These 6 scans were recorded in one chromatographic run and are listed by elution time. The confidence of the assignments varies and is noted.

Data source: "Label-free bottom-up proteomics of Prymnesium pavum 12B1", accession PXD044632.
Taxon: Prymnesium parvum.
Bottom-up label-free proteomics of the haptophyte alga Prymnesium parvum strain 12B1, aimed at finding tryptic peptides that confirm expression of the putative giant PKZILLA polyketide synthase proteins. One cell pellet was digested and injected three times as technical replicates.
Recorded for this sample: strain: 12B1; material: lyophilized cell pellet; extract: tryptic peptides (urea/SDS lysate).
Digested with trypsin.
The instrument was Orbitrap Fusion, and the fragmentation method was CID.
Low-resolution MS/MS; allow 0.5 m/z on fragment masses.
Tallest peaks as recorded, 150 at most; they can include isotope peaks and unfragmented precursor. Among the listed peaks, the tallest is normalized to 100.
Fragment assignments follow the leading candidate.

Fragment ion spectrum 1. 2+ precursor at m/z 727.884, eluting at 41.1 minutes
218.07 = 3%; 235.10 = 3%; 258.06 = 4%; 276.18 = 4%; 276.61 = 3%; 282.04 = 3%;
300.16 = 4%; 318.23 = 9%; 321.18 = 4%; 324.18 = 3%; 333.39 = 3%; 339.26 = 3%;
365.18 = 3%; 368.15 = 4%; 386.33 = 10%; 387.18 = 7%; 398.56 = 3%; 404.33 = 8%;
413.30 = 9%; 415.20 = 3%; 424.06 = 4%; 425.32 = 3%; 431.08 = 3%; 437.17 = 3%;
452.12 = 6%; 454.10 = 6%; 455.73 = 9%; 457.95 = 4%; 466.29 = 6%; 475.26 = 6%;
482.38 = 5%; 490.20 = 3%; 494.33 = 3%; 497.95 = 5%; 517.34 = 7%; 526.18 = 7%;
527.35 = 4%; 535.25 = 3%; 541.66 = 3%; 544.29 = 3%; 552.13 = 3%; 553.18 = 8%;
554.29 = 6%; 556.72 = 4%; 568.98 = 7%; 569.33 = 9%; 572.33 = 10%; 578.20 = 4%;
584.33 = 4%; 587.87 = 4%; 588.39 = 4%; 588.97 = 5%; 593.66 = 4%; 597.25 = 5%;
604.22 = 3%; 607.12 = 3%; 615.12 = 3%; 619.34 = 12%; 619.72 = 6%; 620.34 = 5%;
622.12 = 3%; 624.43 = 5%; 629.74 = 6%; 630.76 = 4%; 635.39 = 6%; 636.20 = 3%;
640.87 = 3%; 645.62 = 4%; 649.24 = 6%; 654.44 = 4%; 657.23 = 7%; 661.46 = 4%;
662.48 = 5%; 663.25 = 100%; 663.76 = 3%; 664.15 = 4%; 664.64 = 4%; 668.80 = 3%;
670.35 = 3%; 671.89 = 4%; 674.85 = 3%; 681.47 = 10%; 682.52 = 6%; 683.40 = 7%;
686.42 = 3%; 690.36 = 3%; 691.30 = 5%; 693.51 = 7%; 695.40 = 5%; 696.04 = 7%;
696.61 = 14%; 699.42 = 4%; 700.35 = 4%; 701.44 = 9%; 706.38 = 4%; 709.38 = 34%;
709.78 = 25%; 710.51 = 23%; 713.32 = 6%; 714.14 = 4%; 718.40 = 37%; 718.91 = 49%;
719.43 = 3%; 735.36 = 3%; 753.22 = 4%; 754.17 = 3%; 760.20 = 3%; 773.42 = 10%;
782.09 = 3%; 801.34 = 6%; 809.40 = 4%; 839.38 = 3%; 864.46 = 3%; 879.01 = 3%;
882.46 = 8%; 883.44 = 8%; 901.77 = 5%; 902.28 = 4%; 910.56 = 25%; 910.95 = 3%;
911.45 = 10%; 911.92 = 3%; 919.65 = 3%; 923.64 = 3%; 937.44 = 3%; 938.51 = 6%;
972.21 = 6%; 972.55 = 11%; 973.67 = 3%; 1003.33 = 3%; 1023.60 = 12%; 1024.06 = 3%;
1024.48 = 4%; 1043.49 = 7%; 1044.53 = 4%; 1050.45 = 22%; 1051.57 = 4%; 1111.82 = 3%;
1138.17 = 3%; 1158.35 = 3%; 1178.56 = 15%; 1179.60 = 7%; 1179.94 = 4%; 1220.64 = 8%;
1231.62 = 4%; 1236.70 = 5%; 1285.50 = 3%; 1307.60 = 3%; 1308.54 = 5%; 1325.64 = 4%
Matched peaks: y2 +EK (276.18) | y3 +Q (404.33) | y4 +L (517.34) | y6 +QQ (773.42) | y7 +H (910.56) | y7^2 (455.73) | y8 +L (1023.60) | y10^2 +TL (619.34) | b3 +SET (318.23) | b5 +LL (544.29) | b6 +H (681.47) | b7 +Q (809.40) | b8 +Q (937.44) | b9 +L (1050.45) | b10 +Q (1178.56) | b11 +E (1307.60) | y3-H2O (386.33) | b3-H2O (300.16) | b4-H2O (413.30) | b6-H2O (663.25) | parent-H2O^2 (718.40) | b9 13C (1051.57) | b10 13C (1179.60)
Best match: SETLLHQQLQEK isolated at M+1 [99%]
Bonds covered: 10 of 11 | Residues the ladder does not order: S1-E2

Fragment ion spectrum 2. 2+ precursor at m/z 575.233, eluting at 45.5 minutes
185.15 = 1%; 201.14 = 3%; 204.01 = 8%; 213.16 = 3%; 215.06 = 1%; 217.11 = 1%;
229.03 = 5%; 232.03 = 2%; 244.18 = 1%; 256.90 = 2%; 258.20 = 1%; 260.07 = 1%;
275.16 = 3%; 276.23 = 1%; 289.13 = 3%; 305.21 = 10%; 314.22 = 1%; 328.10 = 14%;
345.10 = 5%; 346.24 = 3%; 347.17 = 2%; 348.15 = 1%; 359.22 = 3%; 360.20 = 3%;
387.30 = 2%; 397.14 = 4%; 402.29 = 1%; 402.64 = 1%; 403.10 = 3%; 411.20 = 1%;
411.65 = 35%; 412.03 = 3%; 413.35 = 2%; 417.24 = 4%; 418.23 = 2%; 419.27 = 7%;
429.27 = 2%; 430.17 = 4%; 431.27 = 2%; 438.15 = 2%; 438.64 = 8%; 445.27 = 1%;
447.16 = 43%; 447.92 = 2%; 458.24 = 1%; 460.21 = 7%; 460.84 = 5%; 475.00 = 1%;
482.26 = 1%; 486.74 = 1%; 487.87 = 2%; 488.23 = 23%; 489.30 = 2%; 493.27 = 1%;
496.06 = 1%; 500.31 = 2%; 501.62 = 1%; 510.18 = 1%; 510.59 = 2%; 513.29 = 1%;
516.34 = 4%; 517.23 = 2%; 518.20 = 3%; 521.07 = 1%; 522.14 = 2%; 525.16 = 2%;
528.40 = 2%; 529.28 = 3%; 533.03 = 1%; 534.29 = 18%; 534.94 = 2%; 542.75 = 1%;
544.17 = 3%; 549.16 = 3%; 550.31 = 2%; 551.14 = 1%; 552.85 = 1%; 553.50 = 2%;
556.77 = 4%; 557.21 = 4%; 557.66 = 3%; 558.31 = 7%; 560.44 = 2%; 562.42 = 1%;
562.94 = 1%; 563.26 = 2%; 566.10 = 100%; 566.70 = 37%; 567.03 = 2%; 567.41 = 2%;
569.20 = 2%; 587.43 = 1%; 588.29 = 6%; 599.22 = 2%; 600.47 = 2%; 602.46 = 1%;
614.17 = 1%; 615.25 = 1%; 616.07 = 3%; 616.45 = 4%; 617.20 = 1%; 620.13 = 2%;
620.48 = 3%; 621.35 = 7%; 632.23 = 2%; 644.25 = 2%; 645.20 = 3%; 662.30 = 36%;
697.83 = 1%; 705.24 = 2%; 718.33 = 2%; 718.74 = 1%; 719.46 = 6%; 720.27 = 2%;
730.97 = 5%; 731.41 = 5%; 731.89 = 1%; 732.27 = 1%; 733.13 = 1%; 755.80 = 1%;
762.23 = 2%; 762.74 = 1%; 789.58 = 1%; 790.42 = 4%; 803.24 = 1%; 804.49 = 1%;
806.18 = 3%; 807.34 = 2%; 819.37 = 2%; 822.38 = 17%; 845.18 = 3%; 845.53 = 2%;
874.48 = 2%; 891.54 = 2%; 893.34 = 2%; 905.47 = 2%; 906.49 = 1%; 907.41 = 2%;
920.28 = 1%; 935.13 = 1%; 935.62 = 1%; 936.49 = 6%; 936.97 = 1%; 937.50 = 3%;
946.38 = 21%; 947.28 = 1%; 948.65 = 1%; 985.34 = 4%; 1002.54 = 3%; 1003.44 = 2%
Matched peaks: y3 +TGK (305.21) | y4 +N (419.27) | y5 +D (534.29) | y6 +Q (662.30) | y7 +C[Carbamidomethyl] (822.38) | y7^2 (411.65) | y8 +A (893.34) | y8^2 (447.16) | b3 +C[Pyro-carbamidomethyl]IA (328.10) | b4 +C[Carbamidomethyl] (488.23) | b6 +QD (731.41) | b8 +NT (946.38) | y5-H2O (516.34) | b9-H2O (985.34) | a2 (229.03) | a4 (460.21) | a5 (588.29) | parent-H2O^2 (566.10) | b4 13C (489.30) | y5-H2O 13C (517.23) | b8 13C (947.28)
Best match: C[Pyro-carbamidomethyl]IAC[Carbamidomethyl]QDNTGK [75%] / anything else [25%]

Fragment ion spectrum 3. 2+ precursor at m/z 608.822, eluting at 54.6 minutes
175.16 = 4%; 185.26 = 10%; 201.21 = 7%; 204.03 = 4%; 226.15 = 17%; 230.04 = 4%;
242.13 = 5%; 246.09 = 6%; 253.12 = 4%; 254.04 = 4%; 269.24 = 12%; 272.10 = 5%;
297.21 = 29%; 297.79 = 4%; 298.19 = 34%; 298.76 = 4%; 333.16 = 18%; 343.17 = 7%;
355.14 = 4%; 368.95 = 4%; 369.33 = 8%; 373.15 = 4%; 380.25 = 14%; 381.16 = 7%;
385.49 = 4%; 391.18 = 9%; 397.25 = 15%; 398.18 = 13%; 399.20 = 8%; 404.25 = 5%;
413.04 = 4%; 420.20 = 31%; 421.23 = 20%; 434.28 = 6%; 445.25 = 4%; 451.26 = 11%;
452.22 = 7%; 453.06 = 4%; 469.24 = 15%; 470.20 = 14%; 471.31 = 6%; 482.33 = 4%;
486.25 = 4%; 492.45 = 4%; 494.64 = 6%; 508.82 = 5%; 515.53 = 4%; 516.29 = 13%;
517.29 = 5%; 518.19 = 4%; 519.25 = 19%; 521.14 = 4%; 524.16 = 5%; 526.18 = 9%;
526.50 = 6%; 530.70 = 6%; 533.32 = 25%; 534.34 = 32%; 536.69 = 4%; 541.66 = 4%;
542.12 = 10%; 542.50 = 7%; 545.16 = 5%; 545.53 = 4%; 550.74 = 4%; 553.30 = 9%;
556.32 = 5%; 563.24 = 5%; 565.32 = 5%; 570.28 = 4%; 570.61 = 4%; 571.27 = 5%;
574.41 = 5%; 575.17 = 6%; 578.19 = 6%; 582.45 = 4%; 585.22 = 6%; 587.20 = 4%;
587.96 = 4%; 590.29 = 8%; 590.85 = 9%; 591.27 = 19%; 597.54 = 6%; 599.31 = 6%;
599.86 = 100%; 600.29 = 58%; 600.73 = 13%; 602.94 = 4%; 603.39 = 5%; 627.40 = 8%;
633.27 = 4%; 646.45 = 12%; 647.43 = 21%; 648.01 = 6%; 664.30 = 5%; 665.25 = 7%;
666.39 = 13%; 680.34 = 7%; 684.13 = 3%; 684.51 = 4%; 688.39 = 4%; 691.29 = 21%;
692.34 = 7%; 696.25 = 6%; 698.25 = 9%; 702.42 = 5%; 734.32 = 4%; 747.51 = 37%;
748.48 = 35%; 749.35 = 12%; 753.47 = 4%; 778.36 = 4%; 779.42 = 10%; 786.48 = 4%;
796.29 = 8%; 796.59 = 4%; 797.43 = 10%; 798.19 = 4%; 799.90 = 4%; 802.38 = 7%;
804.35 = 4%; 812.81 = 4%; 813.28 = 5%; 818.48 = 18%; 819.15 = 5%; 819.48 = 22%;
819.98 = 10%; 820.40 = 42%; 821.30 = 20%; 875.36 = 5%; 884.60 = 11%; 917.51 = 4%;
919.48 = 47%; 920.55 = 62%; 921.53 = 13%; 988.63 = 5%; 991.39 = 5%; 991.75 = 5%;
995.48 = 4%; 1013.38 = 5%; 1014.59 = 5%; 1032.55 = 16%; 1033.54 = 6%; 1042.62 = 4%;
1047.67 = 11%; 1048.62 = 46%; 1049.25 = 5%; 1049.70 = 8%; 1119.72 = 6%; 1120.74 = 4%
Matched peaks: y3 +EGK (333.16) | y4 +A (404.25) | y5 +D (519.25) | y6 +A (590.29) | y7 +T (691.29) | y8 +E (820.40) | y9 +V (919.48) | y10 +L (1032.55) | b2 +AL (185.26) | b3 +L (298.19) | b4 +V (397.25) | b5 +E (526.18) | b6 +T (627.40) | b9 +ADA (884.60) | y8-H2O (802.38) | b10-H2O (995.48) | a4 (369.33) | parent-H2O^2 (599.86) | y7 13C (692.34) | y8 13C (821.30) | y10 13C (1033.54)
Best match: ALLVETADAEGK [99%]
Bonds covered: 8 of 11 | Specificity: one end was not made by the enzyme | Residues the ladder does not order: A1-L2, E10-K12

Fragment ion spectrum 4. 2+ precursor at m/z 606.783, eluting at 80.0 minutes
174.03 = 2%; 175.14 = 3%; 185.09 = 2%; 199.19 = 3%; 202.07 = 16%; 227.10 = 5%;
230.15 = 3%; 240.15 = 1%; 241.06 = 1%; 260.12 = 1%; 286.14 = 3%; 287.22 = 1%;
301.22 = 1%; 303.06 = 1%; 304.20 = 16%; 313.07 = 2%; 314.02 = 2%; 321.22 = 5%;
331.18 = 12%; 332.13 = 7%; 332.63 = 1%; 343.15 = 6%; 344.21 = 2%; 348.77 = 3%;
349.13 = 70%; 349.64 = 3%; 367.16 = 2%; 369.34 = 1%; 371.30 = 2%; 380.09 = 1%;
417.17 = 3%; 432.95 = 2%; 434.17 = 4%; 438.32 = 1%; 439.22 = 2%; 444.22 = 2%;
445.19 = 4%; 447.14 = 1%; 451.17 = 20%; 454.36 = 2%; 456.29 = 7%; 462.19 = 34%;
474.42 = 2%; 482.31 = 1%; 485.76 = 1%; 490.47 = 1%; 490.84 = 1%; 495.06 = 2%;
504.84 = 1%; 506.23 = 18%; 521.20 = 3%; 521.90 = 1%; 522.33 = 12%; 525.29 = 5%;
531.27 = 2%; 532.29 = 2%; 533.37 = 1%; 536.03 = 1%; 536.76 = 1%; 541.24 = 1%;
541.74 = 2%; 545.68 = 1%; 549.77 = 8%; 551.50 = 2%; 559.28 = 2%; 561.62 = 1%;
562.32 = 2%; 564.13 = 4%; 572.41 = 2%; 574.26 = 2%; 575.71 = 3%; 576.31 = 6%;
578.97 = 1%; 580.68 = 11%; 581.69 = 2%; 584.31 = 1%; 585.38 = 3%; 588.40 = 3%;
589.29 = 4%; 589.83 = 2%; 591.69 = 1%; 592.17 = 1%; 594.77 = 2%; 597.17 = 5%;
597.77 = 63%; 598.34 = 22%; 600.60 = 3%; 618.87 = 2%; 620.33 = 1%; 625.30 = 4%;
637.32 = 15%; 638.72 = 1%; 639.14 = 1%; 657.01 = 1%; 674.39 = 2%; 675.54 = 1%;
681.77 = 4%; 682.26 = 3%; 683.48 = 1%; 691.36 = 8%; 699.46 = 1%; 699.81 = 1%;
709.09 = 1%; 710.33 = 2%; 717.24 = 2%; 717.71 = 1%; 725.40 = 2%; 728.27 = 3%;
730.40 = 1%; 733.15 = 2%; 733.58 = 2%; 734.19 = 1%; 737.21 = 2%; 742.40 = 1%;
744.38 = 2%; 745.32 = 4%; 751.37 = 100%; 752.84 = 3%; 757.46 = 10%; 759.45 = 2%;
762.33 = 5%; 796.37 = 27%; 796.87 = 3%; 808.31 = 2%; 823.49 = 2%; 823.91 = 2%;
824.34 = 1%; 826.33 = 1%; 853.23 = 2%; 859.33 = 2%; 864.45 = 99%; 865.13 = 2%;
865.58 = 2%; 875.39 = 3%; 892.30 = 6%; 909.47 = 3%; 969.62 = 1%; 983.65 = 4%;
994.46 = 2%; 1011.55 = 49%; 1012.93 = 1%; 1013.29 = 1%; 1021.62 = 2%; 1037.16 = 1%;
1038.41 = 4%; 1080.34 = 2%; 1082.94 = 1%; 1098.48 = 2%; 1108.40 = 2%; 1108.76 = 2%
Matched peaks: y1 +R (175.14) | y2 +E (304.20) | y3 +F (451.17) | y4 +A (522.33) | y5 +D (637.32) | y6 +N (751.37) | y7 +I (864.45) | y8 +F (1011.55) | y8^2 (506.23) | y9 +S (1098.48) | y9^2 (549.77) | b2 +NS (202.07) | b3 +F (349.13) | b4 +I (462.19) | b5 +N (576.31) | b6 +D (691.36) | b7 +A (762.33) | b8 +F (909.47) | b9 +E (1038.41) | y2-H2O (286.14) | y8-NH3 (994.46) | b3-H2O (331.18) | b4-NH3 (445.19) | b5-NH3 (559.28) | b7-NH3 (745.32) | a3 (321.22) | parent-H2O^2 (597.77)
Best match: NSFINDAFER [99%]
Bonds covered: 9 of 9 | Specificity: one end was not made by the enzyme | Residues the ladder does not order: none

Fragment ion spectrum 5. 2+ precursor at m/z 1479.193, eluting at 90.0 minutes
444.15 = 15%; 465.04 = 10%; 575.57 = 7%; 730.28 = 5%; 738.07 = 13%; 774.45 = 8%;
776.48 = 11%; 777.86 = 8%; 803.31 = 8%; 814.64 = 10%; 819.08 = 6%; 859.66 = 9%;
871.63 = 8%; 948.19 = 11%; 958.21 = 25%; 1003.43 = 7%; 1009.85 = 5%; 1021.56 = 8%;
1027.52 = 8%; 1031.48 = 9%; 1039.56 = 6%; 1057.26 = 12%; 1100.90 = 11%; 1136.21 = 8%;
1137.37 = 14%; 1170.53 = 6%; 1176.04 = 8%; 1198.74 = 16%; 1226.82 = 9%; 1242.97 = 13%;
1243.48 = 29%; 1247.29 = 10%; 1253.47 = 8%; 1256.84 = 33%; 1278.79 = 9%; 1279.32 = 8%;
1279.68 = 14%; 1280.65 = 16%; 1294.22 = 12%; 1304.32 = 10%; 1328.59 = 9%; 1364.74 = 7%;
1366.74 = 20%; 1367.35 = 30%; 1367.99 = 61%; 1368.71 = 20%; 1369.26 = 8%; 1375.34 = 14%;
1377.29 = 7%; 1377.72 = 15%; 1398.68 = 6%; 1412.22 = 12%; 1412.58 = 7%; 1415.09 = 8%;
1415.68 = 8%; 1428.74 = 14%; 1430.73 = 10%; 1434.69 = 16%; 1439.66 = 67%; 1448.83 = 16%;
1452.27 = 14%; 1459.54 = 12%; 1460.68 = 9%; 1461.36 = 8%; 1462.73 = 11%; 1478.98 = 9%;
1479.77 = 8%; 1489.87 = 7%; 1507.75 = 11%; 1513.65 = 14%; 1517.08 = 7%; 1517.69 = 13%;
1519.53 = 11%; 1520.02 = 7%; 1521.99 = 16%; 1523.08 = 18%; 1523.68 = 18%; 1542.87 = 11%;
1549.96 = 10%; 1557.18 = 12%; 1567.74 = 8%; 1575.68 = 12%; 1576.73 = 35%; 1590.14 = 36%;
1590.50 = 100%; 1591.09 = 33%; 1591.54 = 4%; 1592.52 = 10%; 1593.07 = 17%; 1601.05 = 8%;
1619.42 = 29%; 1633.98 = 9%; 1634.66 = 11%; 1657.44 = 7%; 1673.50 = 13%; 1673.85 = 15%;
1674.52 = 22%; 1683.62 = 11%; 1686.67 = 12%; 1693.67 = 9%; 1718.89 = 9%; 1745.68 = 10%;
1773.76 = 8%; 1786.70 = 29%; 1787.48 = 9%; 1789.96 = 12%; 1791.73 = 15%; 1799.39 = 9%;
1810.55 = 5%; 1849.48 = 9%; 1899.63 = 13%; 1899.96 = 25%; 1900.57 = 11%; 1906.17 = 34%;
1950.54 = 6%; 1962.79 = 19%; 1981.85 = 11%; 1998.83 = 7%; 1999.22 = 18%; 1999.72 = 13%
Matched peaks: y5 (465.04) | y8 +GTD (738.07) | y10 +GY (958.21) | y11 +V (1057.26) | y12 +I (1170.53) | y15 +GVL (1439.66) | y16 +H (1576.73) | y25^2 (1242.97) | b15 (1517.69) | b17 +GV (1673.50) | b18 +L (1786.70) | b19 +I (1899.96) | b20 +V (1998.83) | b28^2 (1377.29) | y11-H2O (1039.56) | y14-H2O (1364.74) | b8-NH3 (730.28) | a5 (444.15)
Best match: SGVLDSTSC[Carbamidomethyl]GTSLDHGVLIVGYGTDSSSGK isolated at M+1 [80%] / anything else [20%]

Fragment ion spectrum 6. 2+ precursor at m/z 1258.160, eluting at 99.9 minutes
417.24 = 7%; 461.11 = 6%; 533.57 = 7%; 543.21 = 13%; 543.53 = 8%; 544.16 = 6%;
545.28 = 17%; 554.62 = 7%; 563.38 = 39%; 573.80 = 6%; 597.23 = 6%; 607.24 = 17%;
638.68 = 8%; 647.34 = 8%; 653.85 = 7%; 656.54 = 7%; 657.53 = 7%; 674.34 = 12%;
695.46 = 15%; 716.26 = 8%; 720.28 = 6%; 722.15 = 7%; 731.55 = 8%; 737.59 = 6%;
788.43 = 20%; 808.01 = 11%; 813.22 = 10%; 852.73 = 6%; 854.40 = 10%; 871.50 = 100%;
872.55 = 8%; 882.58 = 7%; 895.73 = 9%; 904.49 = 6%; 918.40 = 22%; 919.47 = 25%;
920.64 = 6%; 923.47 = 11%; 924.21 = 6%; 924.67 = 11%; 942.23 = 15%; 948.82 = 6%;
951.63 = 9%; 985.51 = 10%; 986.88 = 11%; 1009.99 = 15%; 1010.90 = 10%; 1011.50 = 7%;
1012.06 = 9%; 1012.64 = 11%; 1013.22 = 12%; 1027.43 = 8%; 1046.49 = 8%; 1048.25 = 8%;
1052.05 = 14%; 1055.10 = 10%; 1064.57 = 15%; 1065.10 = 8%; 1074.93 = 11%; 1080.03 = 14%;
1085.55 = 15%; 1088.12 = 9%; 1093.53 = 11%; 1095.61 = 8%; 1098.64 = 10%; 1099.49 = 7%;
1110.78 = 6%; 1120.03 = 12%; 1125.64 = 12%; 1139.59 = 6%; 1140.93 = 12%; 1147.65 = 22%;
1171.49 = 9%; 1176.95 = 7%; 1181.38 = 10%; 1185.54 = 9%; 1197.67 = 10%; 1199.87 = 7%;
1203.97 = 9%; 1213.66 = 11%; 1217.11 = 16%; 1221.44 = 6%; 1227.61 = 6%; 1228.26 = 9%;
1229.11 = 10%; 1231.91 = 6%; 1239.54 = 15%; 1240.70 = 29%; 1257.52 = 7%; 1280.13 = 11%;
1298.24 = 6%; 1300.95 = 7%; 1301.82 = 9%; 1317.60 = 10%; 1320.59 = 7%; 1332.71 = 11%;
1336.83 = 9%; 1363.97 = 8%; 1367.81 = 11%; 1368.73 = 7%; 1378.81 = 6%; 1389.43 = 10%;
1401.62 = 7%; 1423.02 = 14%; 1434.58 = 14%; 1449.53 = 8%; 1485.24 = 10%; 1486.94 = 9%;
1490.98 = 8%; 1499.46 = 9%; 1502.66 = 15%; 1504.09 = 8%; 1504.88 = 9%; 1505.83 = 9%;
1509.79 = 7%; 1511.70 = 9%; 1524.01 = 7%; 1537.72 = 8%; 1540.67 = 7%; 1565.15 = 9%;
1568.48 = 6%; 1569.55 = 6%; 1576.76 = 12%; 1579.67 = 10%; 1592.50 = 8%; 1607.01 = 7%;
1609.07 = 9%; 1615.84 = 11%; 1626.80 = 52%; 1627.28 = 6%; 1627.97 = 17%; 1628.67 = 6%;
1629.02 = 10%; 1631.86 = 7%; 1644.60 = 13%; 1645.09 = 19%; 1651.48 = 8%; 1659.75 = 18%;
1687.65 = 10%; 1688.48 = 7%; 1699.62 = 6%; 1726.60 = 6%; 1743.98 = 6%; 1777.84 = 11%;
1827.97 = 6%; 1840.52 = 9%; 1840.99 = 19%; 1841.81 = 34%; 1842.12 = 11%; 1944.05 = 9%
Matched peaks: y5 (607.24) | y6 +I (720.28) | y8 +PT (918.40) | y10 +GA (1046.49) | y11 +T (1147.65) | y13 +GQ (1332.71) | y14^2 +G (695.46) | y15 +I (1502.66) | y16 +I (1615.84) | y17 +Q (1743.98) | y18 +P (1840.99) | b6 (543.21) | b7 +M (674.34) | b11 (1125.64) | b13 +GG (1239.54) | b17-NH3 (1579.67) | b19-NH3 (1777.84) | a9 (871.50)
Best match: VVDASAMPQIIGGQTGAPTIM[Oxidation]LAEK isolated at M+1 [90%]
Bonds covered: 13 of 24 | Residues the ladder does not order: V1-A6, G16-A17, P18-T19, M21-K25